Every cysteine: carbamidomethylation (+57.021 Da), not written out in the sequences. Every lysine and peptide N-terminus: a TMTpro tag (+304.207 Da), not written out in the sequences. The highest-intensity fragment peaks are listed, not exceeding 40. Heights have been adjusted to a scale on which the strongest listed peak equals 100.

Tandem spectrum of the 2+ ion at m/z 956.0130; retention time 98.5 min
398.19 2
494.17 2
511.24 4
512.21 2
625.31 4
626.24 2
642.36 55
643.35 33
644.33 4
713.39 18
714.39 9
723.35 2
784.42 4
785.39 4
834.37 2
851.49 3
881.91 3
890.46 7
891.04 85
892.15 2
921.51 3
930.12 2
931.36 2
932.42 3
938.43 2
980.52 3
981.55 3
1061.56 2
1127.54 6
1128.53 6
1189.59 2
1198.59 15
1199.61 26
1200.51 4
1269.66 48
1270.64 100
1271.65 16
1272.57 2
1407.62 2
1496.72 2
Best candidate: SIAFQEFAAPEGNLI
Assignment confidence: very likely, 90%
PTMs: only the fixed ones
Molecular formula: C82[13C]7H136N18[15N]2O26
Error: +0.2 ppm
Intensity explained: 36%
Backbone bonds with an ion: 6 of 14
Protein's organism: Streptomyces formicae
Order not fixed by the main ion series: S1-F4, P10-I15
Ions assigned:
ion	m/z
y6	642.36
y7	713.39
y8	784.42
y9	931.36
b4	723.35
b5	851.49
b6	980.52
b7	1127.54
b8	1198.59
b9	1269.66
y4-H2O	398.19
y6-NH3	625.31
b5-NH3	834.37
y6-NH3 13C	626.24
y7 13C	714.39

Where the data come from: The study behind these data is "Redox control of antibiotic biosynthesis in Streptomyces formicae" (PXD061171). The sample comes from Streptomyces formicae. Experimental condition: material: whole-cell biomass; medium: SFM agar; time: 5 days growth. Proteins were proteolysed with trypsin. Spectra were recorded on Orbitrap Eclipse using CID fragmentation. Low-resolution MS/MS; allow 0.5 m/z on fragment masses.